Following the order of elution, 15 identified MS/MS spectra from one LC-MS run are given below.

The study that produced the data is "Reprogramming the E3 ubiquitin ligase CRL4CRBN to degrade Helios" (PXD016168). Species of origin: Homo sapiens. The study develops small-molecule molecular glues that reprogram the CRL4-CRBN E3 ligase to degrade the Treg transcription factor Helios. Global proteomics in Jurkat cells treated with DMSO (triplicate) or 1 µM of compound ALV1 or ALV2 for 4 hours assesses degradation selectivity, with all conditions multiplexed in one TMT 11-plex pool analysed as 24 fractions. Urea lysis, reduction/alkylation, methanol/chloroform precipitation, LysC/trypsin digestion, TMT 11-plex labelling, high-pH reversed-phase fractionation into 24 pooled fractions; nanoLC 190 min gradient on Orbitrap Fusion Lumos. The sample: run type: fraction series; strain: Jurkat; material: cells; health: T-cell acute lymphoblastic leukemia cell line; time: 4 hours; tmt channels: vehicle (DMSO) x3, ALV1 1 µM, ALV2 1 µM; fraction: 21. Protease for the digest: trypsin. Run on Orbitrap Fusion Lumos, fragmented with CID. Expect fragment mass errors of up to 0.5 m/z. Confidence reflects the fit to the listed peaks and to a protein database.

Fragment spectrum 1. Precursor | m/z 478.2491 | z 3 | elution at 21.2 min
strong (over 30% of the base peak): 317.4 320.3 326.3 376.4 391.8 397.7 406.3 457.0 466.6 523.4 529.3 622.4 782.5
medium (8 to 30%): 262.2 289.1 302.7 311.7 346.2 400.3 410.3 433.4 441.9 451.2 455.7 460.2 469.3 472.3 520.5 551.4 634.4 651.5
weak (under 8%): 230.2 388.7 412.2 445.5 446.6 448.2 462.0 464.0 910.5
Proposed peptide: [TMT6plex]-YASAC[Carbamidomethyl]QM[Oxidation]K[TMT6plex]
Confidence: 99%
Lower-ranked matches: none
Labelled peaks:
262.2,y2^2
302.7,b4-H2O^2
311.7,b4^2
326.3,y3^2
376.4,y1
391.8,b5^2
406.3,y4^2
441.9,y5^2
455.7,b6^2
472.3,parent-H2O^3
520.5,b7-H2O^2
523.4,y2
529.3,b7^2
551.4,b3
622.4,b4
634.4,y3-NH3
651.5,y3
782.5,b5
910.5,b6

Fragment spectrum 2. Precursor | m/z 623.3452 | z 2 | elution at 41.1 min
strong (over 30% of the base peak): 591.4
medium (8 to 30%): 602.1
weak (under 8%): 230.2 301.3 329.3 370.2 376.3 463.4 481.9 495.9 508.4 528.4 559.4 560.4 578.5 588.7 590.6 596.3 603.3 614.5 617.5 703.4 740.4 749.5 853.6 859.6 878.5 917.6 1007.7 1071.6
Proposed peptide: [TMT6plex]-VLM[Oxidation]GNVPDR
Confidence: 90%
Lower-ranked matches: none
Labelled peaks:
614.5,parent-H2O^2
859.6,b6
1071.6,b8

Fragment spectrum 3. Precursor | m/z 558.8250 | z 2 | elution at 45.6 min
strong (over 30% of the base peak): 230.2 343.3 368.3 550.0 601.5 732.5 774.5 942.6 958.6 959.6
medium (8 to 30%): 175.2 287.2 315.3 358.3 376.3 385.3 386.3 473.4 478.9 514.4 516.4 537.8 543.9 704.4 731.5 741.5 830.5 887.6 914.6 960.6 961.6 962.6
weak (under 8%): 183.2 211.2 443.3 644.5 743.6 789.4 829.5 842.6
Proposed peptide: [TMT6plex]-GVSQMPLR
Confidence: 99%
Lower-ranked matches: none
Labelled peaks:
175.2,y1
287.2,b1
358.3,a2
368.3,b2-H2O
385.3,y3
386.3,b2
473.4,b3
516.4,y4
550.0,parent-H2O^2
601.5,b4
644.5,y5
704.4,a5
731.5,y6
732.5,b5
829.5,b6
830.5,y7
914.6,a7
942.6,b7

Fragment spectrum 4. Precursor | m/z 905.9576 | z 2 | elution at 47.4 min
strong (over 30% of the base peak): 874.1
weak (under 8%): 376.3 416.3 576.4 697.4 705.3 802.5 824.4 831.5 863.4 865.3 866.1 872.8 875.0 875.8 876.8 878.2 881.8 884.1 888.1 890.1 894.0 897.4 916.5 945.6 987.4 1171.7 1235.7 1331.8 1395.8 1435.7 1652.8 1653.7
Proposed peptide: [TMT6plex]-ADC[Carbamidomethyl]PENATM[Oxidation]SLK[TMT6plex]
Confidence: 90%
Lower-ranked matches: none
Labelled peaks:
416.3,b2
916.5,b6
1395.8,y10
1435.7,b11

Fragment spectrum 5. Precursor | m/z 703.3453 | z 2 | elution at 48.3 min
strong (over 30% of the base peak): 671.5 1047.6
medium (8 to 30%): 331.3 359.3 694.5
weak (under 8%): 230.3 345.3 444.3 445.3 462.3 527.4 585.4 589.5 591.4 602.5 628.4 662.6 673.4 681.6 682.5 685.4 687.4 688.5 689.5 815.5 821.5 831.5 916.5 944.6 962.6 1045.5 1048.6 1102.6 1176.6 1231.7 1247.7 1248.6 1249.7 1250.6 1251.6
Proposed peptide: [TMT6plex]-EPEDMITGER
Confidence: 99%
Lower-ranked matches: none
Labelled peaks:
331.3,a1
359.3,b1
444.3,y4-H2O
445.3,y4-NH3
462.3,y4
585.4,b3
694.5,parent-H2O^2
821.5,y7
831.5,b5
944.6,b6
1045.5,b7
1047.6,y9
1048.6,y9 M+1
1102.6,b8
1231.7,b9

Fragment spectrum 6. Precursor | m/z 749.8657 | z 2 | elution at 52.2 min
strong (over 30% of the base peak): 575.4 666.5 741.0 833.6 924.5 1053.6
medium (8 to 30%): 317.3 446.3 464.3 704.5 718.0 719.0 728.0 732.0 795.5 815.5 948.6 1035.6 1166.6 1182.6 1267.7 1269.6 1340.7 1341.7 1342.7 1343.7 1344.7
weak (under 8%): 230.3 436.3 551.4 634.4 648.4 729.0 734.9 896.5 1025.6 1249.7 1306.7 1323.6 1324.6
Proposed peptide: [TMT6plex]-SFSDEEELTGR
Confidence: 99%
Lower-ranked matches: none
Labelled peaks:
317.3,b1
436.3,a2
446.3,y4 or b2-H2O
464.3,b2
551.4,b3
575.4,y5
648.4,b4-H2O
666.5,b4
704.5,y6
741.0,parent-H2O^2
795.5,b5
815.5,y7-H2O
833.6,y7
896.5,a6
924.5,b6
948.6,y8
1025.6,a7
1035.6,y9
1053.6,b7
1166.6,b8
1182.6,y10
1249.7,b9-H2O
1267.7,b9
1306.7,b10-H2O
1324.6,b10

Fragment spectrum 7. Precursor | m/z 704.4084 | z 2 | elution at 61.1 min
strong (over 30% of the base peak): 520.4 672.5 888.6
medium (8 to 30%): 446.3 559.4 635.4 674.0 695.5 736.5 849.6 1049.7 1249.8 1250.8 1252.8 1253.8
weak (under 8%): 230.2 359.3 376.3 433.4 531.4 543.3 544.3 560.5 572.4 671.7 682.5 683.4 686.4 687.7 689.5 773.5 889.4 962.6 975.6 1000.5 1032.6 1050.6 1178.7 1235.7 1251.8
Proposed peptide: [TMT6plex]-ESLITDSGK[TMT6plex]
Confidence: 99%
Lower-ranked matches: none
Labelled peaks:
376.3,y1
433.4,y2
446.3,b2
520.4,y3
531.4,a3
559.4,b3
560.5,b3 M+1
635.4,y4
672.5,b4
695.5,parent-H2O^2
736.5,y5
773.5,b5
849.6,y6
888.6,b6
889.4,b6 M+1
962.6,y7
975.6,b7
1049.7,y8
1050.6,y8 M+1

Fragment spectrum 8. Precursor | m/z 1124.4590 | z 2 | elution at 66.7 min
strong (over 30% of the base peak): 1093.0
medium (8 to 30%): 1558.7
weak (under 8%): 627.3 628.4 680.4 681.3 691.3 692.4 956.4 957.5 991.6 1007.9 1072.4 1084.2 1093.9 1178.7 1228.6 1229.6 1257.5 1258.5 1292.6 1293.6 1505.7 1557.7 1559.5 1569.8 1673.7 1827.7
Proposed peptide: [TMT6plex]-QM[Oxidation]ADGGWGEDFESC[Carbamidomethyl]EER
Confidence: 90%
Lower-ranked matches: none
Labelled peaks:
680.4,y5
681.3,y5 M+1
691.3,b4
692.4,b4 M+1
956.4,y7
1292.6,b10
1293.6,b10 M+1
1557.7,y13

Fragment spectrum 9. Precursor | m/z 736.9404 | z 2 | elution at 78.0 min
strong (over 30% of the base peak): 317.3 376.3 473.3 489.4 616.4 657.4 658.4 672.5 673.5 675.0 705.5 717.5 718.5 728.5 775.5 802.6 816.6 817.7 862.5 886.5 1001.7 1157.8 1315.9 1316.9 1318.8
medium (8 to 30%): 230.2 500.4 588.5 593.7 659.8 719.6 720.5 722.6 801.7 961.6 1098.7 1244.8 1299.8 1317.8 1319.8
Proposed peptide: [TMT6plex]-SPQDVEVLK[TMT6plex]
Confidence: 99%
Lower-ranked matches: none
Labelled peaks:
317.3,b1
376.3,y1
489.4,y2
588.5,y3
657.4,b4
717.5,y4
816.6,y5

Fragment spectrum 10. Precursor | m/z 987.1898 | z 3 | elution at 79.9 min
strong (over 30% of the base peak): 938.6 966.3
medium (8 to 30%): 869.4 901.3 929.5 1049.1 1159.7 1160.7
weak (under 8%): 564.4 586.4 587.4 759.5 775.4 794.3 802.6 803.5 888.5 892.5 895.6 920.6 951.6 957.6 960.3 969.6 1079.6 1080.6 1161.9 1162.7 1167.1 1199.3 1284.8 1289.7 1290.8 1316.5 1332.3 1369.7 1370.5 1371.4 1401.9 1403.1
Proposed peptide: [TMT6plex]-VGVGTC[Carbamidomethyl]GIADK[TMT6plex]PM[Oxidation]TQYQDTSK[TMT6plex]
Confidence: 90%
Lower-ranked matches: none
Labelled peaks:
564.4,y3
901.3,y11^2
1159.7,b10
1160.7,b10 M+1

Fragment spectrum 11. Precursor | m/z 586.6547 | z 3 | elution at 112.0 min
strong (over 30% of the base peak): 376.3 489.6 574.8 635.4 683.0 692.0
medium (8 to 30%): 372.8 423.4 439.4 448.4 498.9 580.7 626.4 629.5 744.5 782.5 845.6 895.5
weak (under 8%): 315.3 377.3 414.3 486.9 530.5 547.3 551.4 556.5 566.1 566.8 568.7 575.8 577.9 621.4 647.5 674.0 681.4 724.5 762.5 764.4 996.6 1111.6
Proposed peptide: [TMT6plex]-FSGC[Carbamidomethyl]TLTDGTLK[TMT6plex]
Confidence: 99%
Lower-ranked matches: none
Labelled peaks:
376.3,y1
377.3,b1
423.4,y6-H2O^2
439.4,b6-H2O^2
448.4,b6^2
489.6,y2
498.9,b7^2
530.5,y8-H2O^2
547.3,b8-H2O^2
556.5,b8^2
580.7,parent-H2O^3
626.4,b10-H2O^2
629.5,y4-H2O
635.4,b10^2
647.5,y4
681.4,b4
744.5,y5-H2O
762.5,y5
764.4,b5-H2O
782.5,b5
845.6,y6-H2O
895.5,b6
996.6,b7
1111.6,b8

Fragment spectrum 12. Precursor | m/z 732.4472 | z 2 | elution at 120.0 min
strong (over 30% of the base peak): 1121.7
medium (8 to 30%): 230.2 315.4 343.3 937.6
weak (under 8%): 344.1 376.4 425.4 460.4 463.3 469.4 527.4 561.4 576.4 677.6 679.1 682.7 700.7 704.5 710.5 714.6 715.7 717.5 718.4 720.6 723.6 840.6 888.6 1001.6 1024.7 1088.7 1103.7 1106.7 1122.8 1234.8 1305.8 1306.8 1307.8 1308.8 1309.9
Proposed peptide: [TMT6plex]-IPSPYTLSK[TMT6plex]
Confidence: 99%
Lower-ranked matches: none
Labelled peaks:
315.4,a1
343.3,b1
376.4,y1
463.3,y2
469.4,y6^2
527.4,b3
561.4,y8^2
576.4,y3
677.6,y4
723.6,parent-H2O^2
888.6,b6
937.6,y6
1024.7,y7
1088.7,b8
1103.7,y8-H2O
1121.7,y8
1122.8,y8 M+1

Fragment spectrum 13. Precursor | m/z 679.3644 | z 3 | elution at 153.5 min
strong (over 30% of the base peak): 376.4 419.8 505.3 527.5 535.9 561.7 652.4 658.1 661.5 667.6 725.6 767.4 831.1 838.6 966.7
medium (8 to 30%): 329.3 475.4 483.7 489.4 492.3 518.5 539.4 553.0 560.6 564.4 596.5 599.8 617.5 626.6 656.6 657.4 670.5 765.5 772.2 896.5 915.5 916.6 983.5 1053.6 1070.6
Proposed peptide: [TMT6plex]-VPLWLQSSEDM[Oxidation]EK[TMT6plex]
Confidence: 99%
Lower-ranked matches: none
Labelled peaks:
329.3,b1
376.4,y1
492.3,y6^2
505.3,y2
518.5,b7-H2O^2
527.5,b7^2
535.9,y7^2
539.4,b3
599.8,y8^2
626.6,b9-H2O^2
652.4,y3
656.6,y9^2
725.6,b4
767.4,y4
831.1,b12^2
838.6,b5
896.5,y5
966.7,b6
983.5,y6
1053.6,b7
1070.6,y7

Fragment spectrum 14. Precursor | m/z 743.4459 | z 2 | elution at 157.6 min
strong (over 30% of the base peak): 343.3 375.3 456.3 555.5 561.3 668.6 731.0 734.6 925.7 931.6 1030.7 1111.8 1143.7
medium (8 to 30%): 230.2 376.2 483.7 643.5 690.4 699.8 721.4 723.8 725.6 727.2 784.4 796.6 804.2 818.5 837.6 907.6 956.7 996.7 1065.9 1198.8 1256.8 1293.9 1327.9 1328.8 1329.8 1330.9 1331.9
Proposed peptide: [TMT6plex]-LLVLQEADSIR
Confidence: 99%
Lower-ranked matches: none
Labelled peaks:
343.3,b1
375.3,y3
376.2,y3 M+1
456.3,b2
555.5,b3
561.3,y5
668.6,b4
690.4,y6
734.6,parent-H2O^2
796.6,b5
818.5,y7
907.6,b6-H2O
925.7,b6
931.6,y8
996.7,b7
1030.7,y9
1111.8,b8
1143.7,y10
1198.8,b9
1293.9,b10-H2O

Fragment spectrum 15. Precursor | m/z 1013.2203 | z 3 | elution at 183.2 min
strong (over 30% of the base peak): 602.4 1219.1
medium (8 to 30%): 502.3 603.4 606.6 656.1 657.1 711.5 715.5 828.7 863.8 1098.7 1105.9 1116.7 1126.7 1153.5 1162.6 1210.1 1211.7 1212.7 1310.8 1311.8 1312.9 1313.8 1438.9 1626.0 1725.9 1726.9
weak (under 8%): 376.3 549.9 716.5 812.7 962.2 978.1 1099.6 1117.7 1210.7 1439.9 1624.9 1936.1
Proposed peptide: [TMT6plex]-NSAPEQELLVQDATPVSNSLLPEK[TMT6plex]
Confidence: 99%
Lower-ranked matches: none
Labelled peaks:
376.3,y1
502.3,b3
602.4,y3
603.4,y3 M+1
606.6,b9^2
656.1,b10^2
657.1,y10^2
711.5,b5-NH3
715.5,y4
716.5,y4 M+1
828.7,y5
863.8,b14^2
1098.7,b8
1099.6,b8 M+1
1105.9,b19^2
1116.7,y8
1117.7,y8 M+1
1162.6,b20^2
1211.7,b9
1212.7,b9 M+1
1219.1,b21^2
1310.8,b10
1311.8,b10 M+1
1312.9,y10
1313.8,y10 M+1
1438.9,b11
1439.9,b11 M+1
1624.9,b13
1626.0,b13 M+1
1725.9,b14
1726.9,b14 M+1